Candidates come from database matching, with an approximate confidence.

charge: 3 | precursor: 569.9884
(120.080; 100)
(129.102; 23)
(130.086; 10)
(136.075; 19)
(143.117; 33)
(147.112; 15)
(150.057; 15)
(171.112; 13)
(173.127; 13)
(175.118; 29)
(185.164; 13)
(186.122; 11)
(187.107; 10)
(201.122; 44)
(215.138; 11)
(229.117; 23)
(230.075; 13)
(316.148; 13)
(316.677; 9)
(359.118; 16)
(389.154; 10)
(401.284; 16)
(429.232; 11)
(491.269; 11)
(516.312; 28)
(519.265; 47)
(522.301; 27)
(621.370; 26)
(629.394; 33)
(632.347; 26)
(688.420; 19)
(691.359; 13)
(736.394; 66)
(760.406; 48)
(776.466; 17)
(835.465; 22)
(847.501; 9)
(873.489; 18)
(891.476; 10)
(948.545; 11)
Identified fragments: y1 +R = 175.118, y4 +FVT = 522.301, y5 +V = 621.370, y6 +D = 736.394, y7 +V = 835.465, y8 +L = 948.545, b4 = 519.265, b5 +L = 632.347, b5++ = 316.677, b6 +Q = 760.406, b7 +L = 873.489, b3-NH3 = 389.154, a4 = 491.269, internal VT-CO = 173.127, internal VT = 201.122, imm(F) = 120.080
Likeliest peptide: (cam)-HPNILQLVDVFVTR
Chance of being right: 55%
Competing matches: H(cam)PNILQLVDVFVTR, probability 15%; something else, probability 30%
Too few site-determining ions to place the modification firmly.
Observed mass: 1706.943 Da

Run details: Sample from Mus musculus. The sample: genotype: wild type. The digest was prepared with trypsin. Instrument used: Q Exactive Plus. Fragmentation used: HCD.